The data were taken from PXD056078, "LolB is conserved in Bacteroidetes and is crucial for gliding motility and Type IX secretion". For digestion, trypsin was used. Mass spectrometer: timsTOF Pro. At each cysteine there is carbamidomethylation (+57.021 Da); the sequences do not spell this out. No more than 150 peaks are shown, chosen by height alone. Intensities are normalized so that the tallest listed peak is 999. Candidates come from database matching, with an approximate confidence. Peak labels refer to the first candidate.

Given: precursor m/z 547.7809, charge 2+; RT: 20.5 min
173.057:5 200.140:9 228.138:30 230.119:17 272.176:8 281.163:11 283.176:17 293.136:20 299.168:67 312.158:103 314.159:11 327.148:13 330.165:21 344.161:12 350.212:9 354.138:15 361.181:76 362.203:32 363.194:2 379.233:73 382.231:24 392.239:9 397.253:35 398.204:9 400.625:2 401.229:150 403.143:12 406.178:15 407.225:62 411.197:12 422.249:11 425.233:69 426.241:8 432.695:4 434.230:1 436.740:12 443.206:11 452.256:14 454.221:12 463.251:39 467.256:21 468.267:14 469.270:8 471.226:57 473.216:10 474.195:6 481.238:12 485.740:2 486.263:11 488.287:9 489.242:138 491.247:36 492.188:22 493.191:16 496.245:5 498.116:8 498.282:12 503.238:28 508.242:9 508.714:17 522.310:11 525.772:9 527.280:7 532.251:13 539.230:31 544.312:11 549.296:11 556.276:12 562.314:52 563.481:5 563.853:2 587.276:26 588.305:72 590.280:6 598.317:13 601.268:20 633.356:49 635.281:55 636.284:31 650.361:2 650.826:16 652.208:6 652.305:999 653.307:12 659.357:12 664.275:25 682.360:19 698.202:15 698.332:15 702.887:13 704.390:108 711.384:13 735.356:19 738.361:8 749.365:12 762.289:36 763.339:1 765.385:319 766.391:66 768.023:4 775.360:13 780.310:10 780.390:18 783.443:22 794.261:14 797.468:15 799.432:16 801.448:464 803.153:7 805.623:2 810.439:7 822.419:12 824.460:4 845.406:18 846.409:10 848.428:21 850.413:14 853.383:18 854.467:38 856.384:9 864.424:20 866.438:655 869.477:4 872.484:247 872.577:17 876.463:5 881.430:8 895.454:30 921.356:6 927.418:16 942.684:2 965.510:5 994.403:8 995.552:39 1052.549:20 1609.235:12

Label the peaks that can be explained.
312.158 b3-H2O; 330.165 b3; 344.161 y3-NH3; 361.181 y3; 425.233 b4-H2O; 471.226 y4-H2O; 489.242 y4; 588.305 b5-H2O; 635.281 y5-NH3; 636.284 y5-NH3+i; 652.305 y5; 653.307 y5+i; 765.385 y6; 766.391 y6+i; 845.406 b7-H2O; 846.409 b7-H2O+i; 848.428 y7-H2O; 866.438 y7; 965.510 y8

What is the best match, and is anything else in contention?
EVTIYQEGR (confidence 0.99)

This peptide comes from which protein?
Cell division ATP-binding protein FtsE (SAMN05444388_10616, A0A1M5PRW6), residues 32 to 40; the same sequence is also encoded elsewhere (other genes: 1).

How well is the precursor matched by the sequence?
The error is +6.3 ppm, given a calculated m/z of 547.7775.